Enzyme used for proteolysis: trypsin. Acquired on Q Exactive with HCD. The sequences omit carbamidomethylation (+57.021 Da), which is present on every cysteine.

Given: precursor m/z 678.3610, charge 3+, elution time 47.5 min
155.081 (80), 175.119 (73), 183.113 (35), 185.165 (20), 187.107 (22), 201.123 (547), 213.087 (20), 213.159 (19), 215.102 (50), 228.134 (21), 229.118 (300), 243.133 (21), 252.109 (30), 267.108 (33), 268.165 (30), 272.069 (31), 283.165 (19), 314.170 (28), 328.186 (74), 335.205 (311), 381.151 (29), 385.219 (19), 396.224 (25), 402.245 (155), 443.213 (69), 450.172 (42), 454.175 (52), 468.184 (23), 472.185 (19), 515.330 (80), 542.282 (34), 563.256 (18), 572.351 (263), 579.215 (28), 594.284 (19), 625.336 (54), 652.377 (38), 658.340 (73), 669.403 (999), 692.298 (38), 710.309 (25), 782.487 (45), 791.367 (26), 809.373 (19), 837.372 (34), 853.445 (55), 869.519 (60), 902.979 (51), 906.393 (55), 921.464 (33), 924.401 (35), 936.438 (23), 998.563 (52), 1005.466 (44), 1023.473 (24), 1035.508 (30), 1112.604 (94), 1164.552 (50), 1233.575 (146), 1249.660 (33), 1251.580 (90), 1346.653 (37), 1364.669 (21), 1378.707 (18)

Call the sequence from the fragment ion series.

Precursor m/z = 678.3610, charge = 3+, neutral mass = 2032.061 Da.

y ladder, read from the C-terminal end, beginning with water plus a proton (19.018):
y1 175.119: +156.101 = R
y? 402.245: +227.126 = a gap that fits A + R, or L/I + N, or Q + V (order open)
y? 515.330: +113.085 = L/I
y? 572.351: +57.021 = G
y? 669.403: +97.052 = P
y? 782.487: +113.084 = L/I
y? 869.519: +87.032 = S
y? 998.563: +129.044 = E
y? 1112.604: +114.041 = N
y? 1249.660: +137.056 = H
y? 1378.707: +129.047 = E
From: last y ion; to: whole peptide (MH+); difference: 654.36 = a gap, not read here

Starting from a proton (1.007), the b series reads from the N-terminus:
b2 229.118: +228.111 = a gap that fits D + L/I, or E + V, or M + P (order open)
b3 328.186: +99.068 = V
b4 443.213: +115.027 = D
b5 542.282: +99.069 = V
b? 921.464: +379.182 = a gap, not read here
b? 1035.508: +114.044 = N
b? 1164.552: +129.044 = E
b? 1251.580: +87.028 = S
b? 1364.669: +113.089 = L/I

The complement of y 1378.707 lies 113.09 from b 542.282: L/I

These singly charged ions give only part of the sequence: [228.111 Da]VDVLEHNESLPGL[227.126 Da]R. Any L could be I.

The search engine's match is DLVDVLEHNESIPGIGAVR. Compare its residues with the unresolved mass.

DL accounts for the 228.111 gap (calc. 228.111).
GAV accounts for the 227.126 gap (calc. 227.127).
The peptide's calculated mass is 2032.059 Da.

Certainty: 99%
Ions assigned:
155.081 → internal PG
175.119 → y1+
185.165 → internal LV-CO
187.107 → internal VD-CO
201.123 → a2+
213.159 → internal LV
215.102 → internal VD
228.134 → internal GIG
229.118 → b2+
243.133 → internal LE
252.109 → internal HN
267.108 → internal EH
268.165 → internal IPG
314.170 → internal VDV
328.186 → b3+
335.205 → y7++
381.151 → internal EHN
385.219 → y4-NH3+
396.224 → internal PGIGA
402.245 → y4+
443.213 → b4+
468.184 → internal HNES
515.330 → y5+
542.282 → b5+
572.351 → y6+
625.336 → y12++
652.377 → y7-NH3+
669.403 → y7+
782.487 → y8+
853.445 → y16++
869.519 → y9+
902.979 → y17++
921.464 → b8+
998.563 → y10+
1035.508 → b9+
1112.604 → y11+
1164.552 → b10+
1233.575 → b11-H2O+
1249.660 → y12+
1251.580 → b11+
1346.653 → b12-H2O+
1364.669 → b12+
1378.707 → y13+